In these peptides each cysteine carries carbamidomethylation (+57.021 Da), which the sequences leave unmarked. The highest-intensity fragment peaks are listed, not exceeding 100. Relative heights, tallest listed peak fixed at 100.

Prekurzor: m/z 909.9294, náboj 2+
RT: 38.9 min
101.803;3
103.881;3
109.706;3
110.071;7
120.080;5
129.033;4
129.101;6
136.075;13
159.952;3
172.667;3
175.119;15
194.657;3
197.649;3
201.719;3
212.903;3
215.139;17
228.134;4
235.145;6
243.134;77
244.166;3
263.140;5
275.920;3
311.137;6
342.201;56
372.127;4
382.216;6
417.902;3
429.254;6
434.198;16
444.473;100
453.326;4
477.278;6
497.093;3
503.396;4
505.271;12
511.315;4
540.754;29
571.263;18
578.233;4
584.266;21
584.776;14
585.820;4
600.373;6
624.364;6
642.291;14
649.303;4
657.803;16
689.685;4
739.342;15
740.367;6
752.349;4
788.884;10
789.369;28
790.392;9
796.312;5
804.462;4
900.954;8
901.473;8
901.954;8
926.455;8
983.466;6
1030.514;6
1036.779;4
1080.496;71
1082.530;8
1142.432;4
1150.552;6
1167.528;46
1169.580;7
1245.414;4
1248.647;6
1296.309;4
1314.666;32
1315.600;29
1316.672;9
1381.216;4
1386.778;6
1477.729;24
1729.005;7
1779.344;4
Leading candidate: LEVYFSPGHFAHGSDR, probability 99%
Modifications: none | Molecular formula: C83H115N23O24 | Calculated mass: 1817.8485 Da | Error: -2.4 ppm | Share of listed intensity explained: 53% | Backbone bonds with an ion: 10 of 15 | From protein: Lysophospholipase D GDPD3 (GDPD3, Q7L5L3) | Organism: Homo sapiens | Measured neutral mass: 1817.844 Da | Order not fixed by the main ion series: L1-E2, P7-H9, G13-D15
Identified fragments: 110.071 [imm(H)], 120.080 [imm(F)], 136.075 [imm(Y)], 175.119 [y1], 215.139 [a2], 235.145 [int VY-CO], 243.134 [b2], 263.140 [int VY], 311.137 [int YF], 342.201 [b3], 434.198 [y4], 505.271 [b4], 540.754 [y10++], 571.263 [y5], 584.266 [y11++], 642.291 [y6], 657.803 [y12++], 739.342 [y13++], 788.884 [y14++], 789.369 [y7], 1030.514 [b9], 1080.496 [y10], 1167.528 [y11]

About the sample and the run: The sample material stems from Homo sapiens. Protease used: trypsin. Fragmentation type: HCD.